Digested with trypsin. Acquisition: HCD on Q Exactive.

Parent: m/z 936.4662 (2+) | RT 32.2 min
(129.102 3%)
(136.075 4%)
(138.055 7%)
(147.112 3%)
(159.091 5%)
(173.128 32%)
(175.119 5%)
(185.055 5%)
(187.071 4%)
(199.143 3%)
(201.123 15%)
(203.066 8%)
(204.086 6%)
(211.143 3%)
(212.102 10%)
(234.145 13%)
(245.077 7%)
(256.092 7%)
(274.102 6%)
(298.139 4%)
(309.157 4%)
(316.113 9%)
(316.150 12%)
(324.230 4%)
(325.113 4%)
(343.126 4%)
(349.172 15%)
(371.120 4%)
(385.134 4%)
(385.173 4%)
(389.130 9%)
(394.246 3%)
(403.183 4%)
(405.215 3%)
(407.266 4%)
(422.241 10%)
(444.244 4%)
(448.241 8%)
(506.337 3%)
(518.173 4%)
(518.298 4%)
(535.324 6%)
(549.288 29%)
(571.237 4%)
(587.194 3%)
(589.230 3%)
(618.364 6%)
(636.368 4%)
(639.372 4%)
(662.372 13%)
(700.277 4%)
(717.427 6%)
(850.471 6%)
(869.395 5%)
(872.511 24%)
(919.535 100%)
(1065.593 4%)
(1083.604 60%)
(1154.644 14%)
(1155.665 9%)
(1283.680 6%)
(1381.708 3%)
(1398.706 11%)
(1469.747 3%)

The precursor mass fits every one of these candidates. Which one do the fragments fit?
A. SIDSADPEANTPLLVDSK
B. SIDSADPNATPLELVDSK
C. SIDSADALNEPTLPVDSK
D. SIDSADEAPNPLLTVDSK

Answer: D

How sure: 0.99
Peak annotations:
129.10,y1-H2O
147.11,y1
173.13,a2
185.06,internal DS-H2O
187.07,internal AD
201.12,b2
203.07,internal DS
211.14,internal PL
212.10,internal PN
234.15,y2
245.08,internal DE
256.09,internal DSA-H2O
274.10,internal DSA
298.14,b3-H2O
309.16,internal PNP
316.11,internal ADE
316.15,b3
324.23,internal PLL
349.17,y3
385.17,b4-H2O
389.13,internal DSAD
403.18,b4
422.24,internal PNPL
448.24,y4
535.32,internal PNPLL
549.29,y5
571.24,b6-H2O
636.37,internal PNPLLT
639.37,internal PLLTVD
662.37,y6
700.28,b7-H2O
872.51,y8
1065.59,y10-H2O
1083.60,y10
1154.64,y11
1283.68,y12
1398.71,y13
1469.75,y14